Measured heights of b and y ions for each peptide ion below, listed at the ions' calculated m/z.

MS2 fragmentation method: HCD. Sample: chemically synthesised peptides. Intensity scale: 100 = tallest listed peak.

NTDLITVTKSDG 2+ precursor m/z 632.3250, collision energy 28
216.0979(34) b2
331.1248(100) b3
406.1932(29) y4
444.2089(64) b4
507.2409(50) y5
557.2930(37) b5
606.3093(22) y6
707.3570(77) y7
820.4411(45) y8
933.5251(34) y9
1048.5521(16) y10

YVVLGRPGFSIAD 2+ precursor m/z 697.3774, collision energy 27
134.0448(8) y1
205.0819(25) y2
263.1390(100) b2
318.1660(4) y3
362.2074(52) b3
475.2915(5) b4
495.2820(1) b9^2+
538.7980(9) b10^2+
566.3115(6) y11^2+
595.3400(9) b11^2+
630.8586(6) b12^2+
688.4141(24) b6
706.3406(21) y7
862.4418(6) y8
919.4632(74) y9
989.5567(9) b9
1032.5472(60) y10
1076.5887(22) b10
1131.6157(87) y11
1189.6729(18) b11
1230.6841(3) y12

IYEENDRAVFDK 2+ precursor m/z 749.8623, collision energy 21
147.1128(72) y1
262.1397(59) y2
277.1547(47) b2
406.1973(13) b3
409.2082(80) y3
547.2673(30) y9^2+
611.7886(63) y10^2+
676.8095(19) b11^2+
693.3203(66) y11^2+
735.4148(88) y6
764.3098(62) b6
964.4847(11) y8
991.4479(13) b8
1090.5164(88) b9
1093.5272(16) y9
1222.5698(45) y10
1237.5848(66) b10
1352.6117(100) b11

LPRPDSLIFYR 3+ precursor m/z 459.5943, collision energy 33
175.1190(29) y1
211.1441(1) b2
243.1290(3) y3^2+
290.1661(2) b5^2+
299.6710(2) y4^2+
333.6821(4) b6^2+
338.1823(22) y2
390.2242(1) b7^2+
446.7662(1) b8^2+
485.2507(100) y3
505.7689(1) y8^2+
579.3250(19) b5
583.8195(6) y9^2+
598.3348(53) y4
632.3458(95) y10^2+
666.3569(46) b6
711.4188(3) y5
779.4410(41) b7
798.4509(7) y6
892.5251(3) b8
913.4778(1) y7
1010.5306(9) y8
1039.5935(1) b9

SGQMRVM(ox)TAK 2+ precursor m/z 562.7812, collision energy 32
145.0608(8) b2
147.1128(100) y1
218.1499(18) y2
273.1194(7) b3
319.1976(12) y3
454.2099(8) b8^2+
466.2330(8) y4
490.7544(6) y8^2+
519.2651(10) y9^2+
560.2609(12) b5
659.3293(8) b6
721.4025(5) y6
806.3647(12) b7
852.4430(7) y7
907.4124(14) b8

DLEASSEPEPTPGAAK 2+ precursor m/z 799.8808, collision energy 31
147.1128(13) y1
218.1499(5) y2
229.1183(34) b2
358.1609(36) b3
429.1980(18) b4
434.2322(5) y9^2+
443.2613(55) y5
516.2300(9) b5
641.3617(34) y7
867.4570(100) y9
996.4996(10) y10
1083.5317(19) y11
1170.5637(25) y12
1241.6008(12) y13

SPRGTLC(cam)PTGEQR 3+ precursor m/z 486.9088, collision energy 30
175.1190(4) y1
185.0921(1) b2
250.1348(1) b5^2+
303.1775(11) y2
306.6768(6) b6^2+
341.1932(5) b3
344.1747(36) y6^2+
386.6922(5) b7^2+
424.1900(6) y7^2+
432.2201(2) y3
489.2416(27) y4
499.2623(12) b5
590.2892(19) y5
612.3464(61) b6
687.3420(100) y6
772.3770(27) b7
847.3727(3) y7